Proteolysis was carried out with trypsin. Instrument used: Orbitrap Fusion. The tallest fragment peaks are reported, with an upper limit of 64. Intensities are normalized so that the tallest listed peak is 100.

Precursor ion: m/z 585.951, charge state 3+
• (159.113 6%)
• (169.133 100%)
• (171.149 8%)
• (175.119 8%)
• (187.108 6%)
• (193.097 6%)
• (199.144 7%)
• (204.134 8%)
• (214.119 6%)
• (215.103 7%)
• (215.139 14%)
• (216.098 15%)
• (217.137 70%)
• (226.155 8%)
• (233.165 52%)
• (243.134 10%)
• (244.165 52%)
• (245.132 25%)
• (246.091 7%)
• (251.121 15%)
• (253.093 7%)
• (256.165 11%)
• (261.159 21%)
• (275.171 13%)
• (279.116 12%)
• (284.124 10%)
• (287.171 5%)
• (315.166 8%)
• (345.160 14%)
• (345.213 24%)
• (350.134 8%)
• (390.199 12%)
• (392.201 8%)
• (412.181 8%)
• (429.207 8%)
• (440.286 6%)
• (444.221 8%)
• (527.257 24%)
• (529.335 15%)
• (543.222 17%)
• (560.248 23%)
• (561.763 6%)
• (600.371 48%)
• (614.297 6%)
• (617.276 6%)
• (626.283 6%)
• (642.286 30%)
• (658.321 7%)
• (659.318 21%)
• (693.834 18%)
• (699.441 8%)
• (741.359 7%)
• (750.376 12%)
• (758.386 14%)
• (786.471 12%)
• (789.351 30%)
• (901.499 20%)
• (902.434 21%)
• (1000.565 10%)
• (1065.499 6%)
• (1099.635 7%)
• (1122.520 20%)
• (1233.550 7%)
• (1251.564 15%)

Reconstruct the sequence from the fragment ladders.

The precursor m/z of 585.951 at charge 3+ translates to a neutral mass of 1754.831 Da.

y ladder, starting at 19.018 for water plus a proton, read from the C-terminus:
y2 204.134: +185.116 = maybe G + K; order not shown
y3 275.171: +71.037 = A
y4 390.199: +115.028 = D
y5 527.257: +137.058 = H
y6 642.286: +115.029 = D
y7 789.351: +147.065 = F
y8 902.434: +113.083 = L/I
y9 1065.499: +163.065 = Y
y10 1122.520: +57.021 = G
y11 1251.564: +129.044 = E
The gap from the last y ion to the whole peptide (MH+) is 504.27, which corresponds to a gap that this step does not resolve

In the b series, reading runs from the N-terminus and begins at a proton (1.007):
b2 245.132: +244.125 = maybe F + P, or L/I + M; order not shown
b3 392.201: +147.069 = F

Across the two ladders, b 392.201 to the complement of y 1251.564: 113.08 = L/I

The steps fix (244.125 Da)FLEGYLFDHDA(185.116 Da), where a mass stands for residues that they leave open. L is written for L/I.

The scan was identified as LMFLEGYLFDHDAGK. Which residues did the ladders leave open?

244.125: LM, 244.125 by calculation
185.116: GK, 185.116 by calculation
Peptide mass: 1754.834 Da (calculated).

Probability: 0.99
Assigned peaks: 187.108 -> y_2-NH3 | 204.134 -> y_2 | 217.137 -> a_2 | 245.132 -> b_2 | 275.171 -> y_3 | 350.134 -> int(EGY) | 390.199 -> y_4 | 392.201 -> b_3 | 527.257 -> y_5 | 561.763 -> y_10++ | 617.276 -> y_11-H2O++ | 626.283 -> y_11++ | 642.286 -> y_6 | 789.351 -> y_7 | 902.434 -> y_8 | 1065.499 -> y_9 | 1122.520 -> y_10 | 1233.550 -> y_11-H2O | 1251.564 -> y_11
Probable second peptide in the scan: SGAVNMVVVDSVAALTPK (3+, m/z 586.65): 216.098 -> b_3 | 244.165 -> y_2 | 315.166 -> b_4 | 345.213 -> y_3 | 429.207 -> b_5 | 529.335 -> y_5 | 560.248 -> b_6 | 600.371 -> y_6 | 659.318 -> b_7 | 699.441 -> y_7 | 758.386 -> b_8 | 786.471 -> y_8 | 901.499 -> y_9 | 1000.565 -> y_10 | 1099.635 -> y_11